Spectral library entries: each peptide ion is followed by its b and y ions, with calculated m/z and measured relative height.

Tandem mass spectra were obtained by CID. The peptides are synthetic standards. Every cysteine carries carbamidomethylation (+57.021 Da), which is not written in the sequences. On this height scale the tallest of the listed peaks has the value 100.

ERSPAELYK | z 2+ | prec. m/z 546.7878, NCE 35
235.622  1% [b_4^2]
271.140  1% [b_5^2]
276.655  1% [y_4^2]
286.151  6% [b_2]
310.176  33% [y_2]
312.174  1% [y_5^2]
335.661  1% [b_6^2]
360.700  2% [y_6^2]
373.183  4% [b_3]
392.203  7% [b_7^2]
404.216  1% [y_7^2]
423.260  34% [y_3]
470.236  1% [b_4]
473.735  6% [b_8^2]
482.267  100% [y_8^2]
541.273  6% [b_5]
552.303  2% [y_4]
623.340  2% [y_5]
670.315  70% [b_6]
720.393  10% [y_6]
783.400  94% [b_7]
807.425  16% [y_7]
946.463  67% [b_8]
963.526  1% [y_8]

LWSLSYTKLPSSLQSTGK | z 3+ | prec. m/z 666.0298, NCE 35
204.134  1% [y_2]
300.171  12% [b_2]
305.182  1% [y_3]
317.182  1% [y_6^2]
360.698  1% [y_7^2]
387.203  2% [b_3]
392.214  2% [y_4]
452.740  24% [y_9^2]
490.266  2% [b_8^2]
500.287  2% [b_4]
509.282  2% [y_10^2]
520.273  3% [y_5]
546.808  9% [b_9^2]
573.330  3% [y_11^2]
587.319  2% [b_5]
595.334  2% [b_10^2]
623.854  6% [y_12^2]
633.357  3% [y_6]
638.850  2% [b_11^2]
682.366  1% [b_12^2]
705.385  12% [y_13^2]
720.389  3% [y_7]
738.909  1% [b_13^2]
748.901  26% [y_14^2]
750.382  2% [b_6]
802.938  1% [b_14^2]
805.443  8% [y_15^2]
807.421  5% [y_8]
846.454  1% [b_15^2]
848.959  100% [y_16^2]
851.430  2% [b_7]
896.978  1% [b_16^2]
904.473  23% [y_9]
925.488  4% [b_17^2]
941.999  8% [y_17^2]
979.525  4% [b_8]
1017.557  1% [y_10]
1092.609  10% [b_9]
1145.652  1% [y_11]
1246.700  1% [y_12]
1276.694  1% [b_11]
1363.726  1% [b_12]
1409.763  1% [y_13]
1476.810  1% [b_13]

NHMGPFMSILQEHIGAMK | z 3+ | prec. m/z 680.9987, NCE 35
203.610  1% [y_4^2]
252.109  16% [b_2]
260.152  1% [y_5^2]
269.116  1% [b_5^2]
278.153  3% [y_2]
328.681  2% [y_6^2]
342.650  1% [b_6^2]
349.190  3% [y_3]
383.150  11% [b_3]
393.202  1% [y_7^2]
406.212  12% [y_4]
408.170  1% [b_7^2]
440.171  3% [b_4]
451.686  3% [b_8^2]
457.232  2% [y_8^2]
508.228  3% [b_9^2]
513.774  12% [y_9^2]
519.296  12% [y_5]
537.224  1% [b_5]
564.770  4% [b_10^2]
570.316  4% [y_10^2]
613.832  6% [y_11^2]
628.799  2% [b_11^2]
656.355  17% [y_6]
684.292  1% [b_6]
693.321  1% [b_12^2]
752.886  1% [y_13^2]
761.850  12% [b_13^2]
785.397  20% [y_7]
801.413  20% [y_14^2]
815.333  4% [b_7]
818.392  12% [b_14^2]
829.923  100% [y_15^2]
846.903  9% [b_15^2]
882.421  16% [b_16^2]
902.365  6% [b_8]
913.456  29% [y_8]
963.973  1% [y_17^2]
1015.449  10% [b_9]
1026.540  25% [y_9]
1128.533  3% [b_10]
1139.624  3% [y_10]
1226.656  4% [y_11]
1256.591  1% [b_11]
1357.697  1% [y_12]
1385.634  3% [b_12]
1504.765  1% [y_13]
1522.693  1% [b_13]

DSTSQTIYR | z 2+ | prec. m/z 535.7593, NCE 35
175.119  11% [y_1]
203.066  7% [b_2]
304.114  5% [b_3]
338.182  100% [y_2]
340.690  2% [y_5^2]
384.206  1% [y_6^2]
391.146  7% [b_4]
434.730  44% [y_7^2]
451.266  27% [y_3]
478.246  6% [y_8^2]
519.205  28% [b_5]
552.314  64% [y_4]
620.252  11% [b_6]
680.373  36% [y_5]
733.336  29% [b_7]
767.405  45% [y_6]
868.452  22% [y_7]
896.400  7% [b_8]
955.484  1% [y_8]

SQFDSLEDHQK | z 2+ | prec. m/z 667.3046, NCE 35
216.098  32% [b_2]
275.171  9% [y_2]
363.166  11% [b_3]
385.196  1% [y_6^2]
412.230  22% [y_3]
428.712  7% [y_7^2]
478.193  13% [b_4]
486.225  3% [y_8^2]
527.257  25% [y_4]
530.223  2% [b_9^2]
559.759  70% [y_9^2]
565.225  5% [b_5]
594.252  1% [b_10^2]
623.789  6% [y_10^2]
656.300  35% [y_5]
678.309  3% [b_6]
769.384  20% [y_6]
807.352  8% [b_7]
856.416  65% [y_7]
922.379  8% [b_8]
971.443  59% [y_8]
1059.438  20% [b_9]
1118.511  100% [y_9]
1187.496  12% [b_10]
1246.570  1% [y_10]

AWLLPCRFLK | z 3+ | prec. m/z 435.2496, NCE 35
147.113  1% [y_1]
258.124  18% [b_2]
260.197  1% [y_2]
282.187  1% [y_4^2]
362.202  1% [y_5^2]
371.208  2% [b_3]
410.729  4% [y_6^2]
449.242  1% [b_7^2]
467.271  12% [y_7^2]
484.292  1% [b_4]
523.813  100% [y_8^2]
563.366  1% [y_4]
579.318  1% [b_9^2]
616.852  4% [y_9^2]
723.397  1% [y_5]
741.375  1% [b_6]
820.450  1% [y_6]
1044.545  1% [b_8]

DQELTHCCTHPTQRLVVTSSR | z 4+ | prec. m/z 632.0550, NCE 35
175.095  1% [y_3^2]
175.119  1% [y_1]
244.093  12% [b_2]
262.151  4% [y_2]
275.153  1% [y_5^2]
349.183  1% [y_3]
349.209  1% [y_9^3]
362.667  1% [b_6^2]
373.135  14% [b_3]
381.229  1% [y_7^2]
382.891  1% [y_10^3]
415.242  5% [y_11^3]
428.169  1% [b_10^3]
442.682  1% [b_7^2]
450.231  4% [y_4]
459.280  1% [y_8^2]
460.520  1% [b_11^3]
460.928  4% [y_12^3]
486.219  4% [b_4]
494.203  1% [b_12^3]
494.611  1% [y_13^3]
522.697  1% [b_8^2]
523.309  4% [y_9^2]
547.955  4% [y_14^3]
549.299  9% [y_5]
573.833  6% [y_10^2]
587.267  5% [b_5]
601.298  31% [y_15^3]
622.359  73% [y_11^2]
626.618  1% [b_15^3]
641.751  9% [b_10^2]
646.984  51% [y_16^3]
659.640  4% [b_16^3]
680.667  76% [y_17^3]
690.889  15% [y_12^2]
718.362  77% [y_18^3]
724.326  3% [b_6]
726.346  3% [b_18^3]
740.801  3% [b_12^2]
741.413  12% [y_13^2]
755.356  51% [b_19^3]
761.376  100% [y_19^3]
761.452  100% [y_7]
784.367  2% [b_20^3]
804.830  1% [b_13^2]
821.428  15% [y_14^2]
884.357  2% [b_7]
901.443  27% [y_15^2]
939.423  1% [b_15^2]
969.973  4% [y_16^2]
988.957  1% [b_16^2]
1020.497  1% [y_17^2]
1038.491  1% [b_17^2]
1044.387  1% [b_8]
1045.611  1% [y_9]
1132.531  1% [b_19^2]
1145.435  3% [b_9]
1146.659  2% [y_10]
1205.589  1% [y_20^2]
1243.712  1% [y_11]
1282.494  1% [b_10]
1379.547  1% [b_11]

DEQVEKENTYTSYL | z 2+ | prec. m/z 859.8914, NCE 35
245.077  1% [b_2]
295.165  26% [y_2]
373.135  12% [b_3]
382.197  14% [y_3]
472.204  17% [b_4]
483.245  39% [y_4]
537.241  1% [b_9^2]
601.246  22% [b_5]
618.773  8% [b_10^2]
624.293  2% [y_10^2]
646.308  36% [y_5]
669.296  16% [b_11^2]
712.812  22% [b_12^2]
729.341  20% [b_6]
737.857  11% [y_12^2]
747.356  15% [y_6]
794.344  63% [b_13^2]
802.378  19% [y_13^2]
858.384  1% [b_7]
972.427  22% [b_8]
990.441  11% [y_8]
1073.475  45% [b_9]
1118.536  19% [y_9]
1236.538  100% [b_10]
1247.579  20% [y_10]
1337.586  48% [b_11]
1346.647  5% [y_11]
1424.618  43% [b_12]
1474.706  1% [y_12]
1587.681  1% [b_13]

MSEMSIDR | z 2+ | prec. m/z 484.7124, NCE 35
175.119  17% [y_1]
219.080  29% [b_2]
245.635  1% [y_4^2]
290.146  15% [y_2]
311.155  1% [y_5^2]
348.122  32% [b_3]
375.676  6% [y_6^2]
403.230  33% [y_3]
419.192  5% [y_7^2]
479.163  1% [b_4]
490.262  31% [y_4]
566.195  6% [b_5]
621.302  66% [y_5]
679.279  3% [b_6]
750.345  100% [y_6]
794.306  7% [b_7]
837.377  80% [y_7]

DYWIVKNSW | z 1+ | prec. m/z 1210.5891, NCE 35
406.172  2% [y_3]
465.177  81% [b_3]
534.267  40% [y_4]
578.261  100% [b_4]
633.336  43% [y_5]
677.329  69% [b_5]
746.420  16% [y_6]
805.424  4% [b_6]
919.467  71% [b_7]
932.499  15% [y_7]
1006.499  67% [b_8]
1095.562  23% [y_8]

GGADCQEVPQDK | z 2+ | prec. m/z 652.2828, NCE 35
186.087  1% [b_3]
262.140  1% [y_2]
301.114  1% [b_4]
358.185  1% [y_6^2]
390.198  1% [y_3]
422.214  1% [y_7^2]
461.145  2% [b_5]
487.251  100% [y_4]
502.229  1% [y_8^2]
559.743  2% [y_9^2]
586.320  9% [y_5]
589.203  2% [b_6]
595.261  1% [y_10^2]
623.772  1% [y_11^2]
715.362  5% [y_6]
718.246  5% [b_7]
817.315  64% [b_8]
843.421  3% [y_7]
914.367  1% [b_9]
1003.451  3% [y_8]
1042.426  2% [b_10]
1118.478  1% [y_9]
1157.453  2% [b_11]
1189.515  1% [y_10]